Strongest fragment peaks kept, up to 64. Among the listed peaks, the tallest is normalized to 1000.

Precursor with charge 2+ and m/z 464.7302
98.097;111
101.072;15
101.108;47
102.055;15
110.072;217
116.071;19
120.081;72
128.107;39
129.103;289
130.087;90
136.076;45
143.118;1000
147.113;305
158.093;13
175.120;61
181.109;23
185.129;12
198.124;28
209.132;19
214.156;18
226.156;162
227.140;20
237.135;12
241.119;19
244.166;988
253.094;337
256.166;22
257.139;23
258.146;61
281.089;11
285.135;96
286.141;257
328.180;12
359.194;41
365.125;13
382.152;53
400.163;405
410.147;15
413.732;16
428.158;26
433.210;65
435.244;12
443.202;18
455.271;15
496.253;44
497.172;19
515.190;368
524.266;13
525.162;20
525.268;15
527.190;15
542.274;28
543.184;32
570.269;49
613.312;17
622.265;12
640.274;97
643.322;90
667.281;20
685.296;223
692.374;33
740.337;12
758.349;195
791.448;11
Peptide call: [Carbamidomethyl]-IDFHDPK, 90%
Error: +0.9 ppm; Intensity explained: 85%; Backbone bonds with an ion: 6 of 6; Neutral mass: 927.446 Da; Order taken from the database: none
Assigned peaks: 147.113 y1+ | 244.166 y2+ | 359.194 y3+ | 496.253 y4+ | 643.322 y5+ | 758.349 y6+ | 286.141 b2+ | 433.210 b3+ | 570.269 b4+ | 685.296 b5+ | 129.103 y1-H2O+ | 130.087 y1-NH3+ | 226.156 y2-H2O+ | 227.140 y2-NH3+ | 740.337 y6-H2O+ | 667.281 b5-H2O+ | 143.118 a1+ | 258.146 a2+ | 542.274 a4+ | 253.094 int HD | 257.139 int FH-CO | 285.135 int FH | 400.163 int DFH | 515.190 int DFHD | 101.108 imm K | 110.072 imm H | 120.081 imm F

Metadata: The sample was obtained from Bombyx mori. Recorded for this sample: material: whole animal; time: pupa, day 3 post-pupation; stage: pupa. The enzyme used for digestion was trypsin. MS instrument: Orbitrap Exploris 480 | fragmentation: HCD.